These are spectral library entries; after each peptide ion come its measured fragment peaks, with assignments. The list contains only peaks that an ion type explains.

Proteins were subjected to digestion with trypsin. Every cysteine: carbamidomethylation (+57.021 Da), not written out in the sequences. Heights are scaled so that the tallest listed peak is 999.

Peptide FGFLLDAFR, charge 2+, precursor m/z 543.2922
120.0806 Th, 999 [F immonium]
158.0919 Th, 28 [y1-NH3]
175.1185 Th, 121 [y1]
177.1017 Th, 95 [a2]
199.1800 Th, 34 [internal LL-CO]
205.0966 Th, 182 [b2]
227.1748 Th, 35 [internal LL]
229.1181 Th, 12 [internal LD]
233.1641 Th, 93 [internal FL-CO]
261.1588 Th, 39 [internal FL]
300.1546 Th, 19 [internal LDA]
305.1596 Th, 50 [y2-NH3]
318.1794 Th, 42 [internal GFL]
322.1862 Th, 22 [y2]
342.2023 Th, 20 [internal LLD]
352.1644 Th, 150 [b3]
376.1978 Th, 11 [y3-NH3]
393.2227 Th, 271 [y3]
491.2243 Th, 23 [y4-NH3]
508.2499 Th, 221 [y4]
604.3068 Th, 19 [y5-NH3]
621.3331 Th, 453 [y5]
734.4166 Th, 320 [y6]
881.4843 Th, 102 [y7]
938.5061 Th, 233 [y8]
Confidence: 99%

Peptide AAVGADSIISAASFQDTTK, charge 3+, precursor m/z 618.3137
115.0865 Th, 305 [a2]
120.0807 Th, 681 [F immonium]
129.1020 Th, 514 [y1-H2O]
130.0859 Th, 197 [y1-NH3]
131.0812 Th, 152 [internal SA-CO]
143.0812 Th, 401 [b2]
147.1124 Th, 312 [y1]
157.0970 Th, 161 [internal VG]
159.0759 Th, 226 [internal SA]
173.1281 Th, 233 [internal SI-CO]
183.1122 Th, 132 [internal SI-H2O]
201.1229 Th, 184 [internal SI]
207.1125 Th, 199 [internal SF-CO]
228.1335 Th, 118 [internal AVG]
235.1074 Th, 116 [internal SF]
242.1492 Th, 145 [b3]
244.0922 Th, 182 [internal QD]
276.1340 Th, 98 [internal FQ]
331.1238 Th, 123 [internal GADS]
343.1606 Th, 169 [internal VGAD]
349.2070 Th, 251 [y3]
464.2340 Th, 351 [y4]
554.2543 Th, 163 [b7-H2O]
572.2663 Th, 197 [b7]
575.2621 Th, 193 [y5-NH3]
592.2919 Th, 439 [y5]
667.3398 Th, 186 [b8-H2O]
685.3489 Th, 178 [b8]
739.3587 Th, 521 [y6]
826.3910 Th, 999 [y7]
867.4528 Th, 98 [b10-H2O]
879.4136 Th, 121 [y8-H2O]
897.4270 Th, 857 [y8]
968.4631 Th, 275 [y9]
1037.4861 Th, 187 [y10-H2O]
1055.4969 Th, 661 [y10]
1168.5823 Th, 294 [y11]
Confidence: 99%

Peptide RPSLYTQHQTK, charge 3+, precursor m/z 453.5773
101.0713 Th, 142 [Q immonium]
110.0715 Th, 415 [H immonium]
129.1024 Th, 340 [y1-H2O]
130.0863 Th, 178 [y1-NH3]
136.0757 Th, 999 [Y immonium]
147.1127 Th, 167 [y1]
230.1130 Th, 29 [internal TQ]
248.1601 Th, 37 [y2]
254.1609 Th, 104 [b2]
257.1429 Th, 57 [y4++]
266.1246 Th, 243 [internal QH]
312.6584 Th, 35 [y5-NH3++]
323.1823 Th, 42 [b3-H2O]
341.1936 Th, 282 [b3]
350.6928 Th, 34 [b6-H2O++]
358.2089 Th, 133 [y3-H2O]
367.1719 Th, 90 [internal TQH]
376.2187 Th, 79 [y3]
447.5739 Th, 86 [p-H2O+++]
492.2563 Th, 38 [b8++]
495.2298 Th, 36 [internal TQHQ]
513.2772 Th, 230 [y4]
589.3455 Th, 141 [a5]
617.3399 Th, 246 [b5]
623.3259 Th, 31 [y5-H2O]
624.3087 Th, 99 [y5-NH3]
641.3359 Th, 71 [y5]
700.3784 Th, 105 [b6-H2O]
718.3836 Th, 38 [b6]
725.3589 Th, 29 [y6-NH3]
742.3840 Th, 158 [y6]
846.4475 Th, 167 [b7]
Confidence: 99%

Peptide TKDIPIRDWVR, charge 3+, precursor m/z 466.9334
175.1185 Th, 147 [y1]
212.1385 Th, 21 [b2-H2O]
213.1229 Th, 16 [b2-NH3]
230.1493 Th, 54 [b2]
345.1750 Th, 43 [b3]
433.2491 Th, 46 [y10+++]
460.2657 Th, 126 [y3]
460.9284 Th, 17 [p-H2O+++]
462.7543 Th, 102 [y7-NH3++]
471.2678 Th, 320 [y7++]
482.2702 Th, 21 [internal PIRD]
518.8059 Th, 15 [y8-H2O++]
519.2985 Th, 26 [y8-NH3++]
527.8095 Th, 680 [y8++]
575.2912 Th, 26 [y4]
576.8113 Th, 39 [y9-NH3++]
585.3229 Th, 999 [y9++]
649.3695 Th, 85 [y10++]
714.3669 Th, 30 [y5-NH3]
767.4185 Th, 10 [internal PIRDWV]
827.4482 Th, 17 [y6-NH3]
924.5040 Th, 74 [y7-NH3]
Confidence: 99%

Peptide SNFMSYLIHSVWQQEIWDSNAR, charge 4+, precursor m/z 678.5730
101.0712 Th, 77 [Q immonium]
102.0552 Th, 67 [E immonium]
110.0717 Th, 44 [H immonium]
120.0808 Th, 211 [F immonium]
136.0755 Th, 130 [Y immonium]
159.0914 Th, 404 [W immonium]
174.0877 Th, 46 [a2]
175.1187 Th, 92 [y1]
185.0551 Th, 84 [b2-NH3]
202.0819 Th, 435 [b2]
215.1387 Th, 118 [internal EI-CO]
240.0975 Th, 93 [internal QE-H2O]
243.1340 Th, 55 [internal EI]
251.1028 Th, 38 [internal SY]
258.1079 Th, 106 [internal QE]
315.1444 Th, 82 [internal WQ]
349.1503 Th, 192 [b3]
360.1969 Th, 38 [y3]
366.1584 Th, 122 [y6-NH3++]
374.6728 Th, 44 [y6++]
447.2301 Th, 376 [y4]
562.2564 Th, 436 [y5]
748.3353 Th, 999 [y6]
861.4186 Th, 320 [y7]
990.4621 Th, 137 [y8]
1118.5265 Th, 47 [y9]
1261.6025 Th, 65 [b11-H2O]
1279.6069 Th, 47 [b11]
Confidence: 99%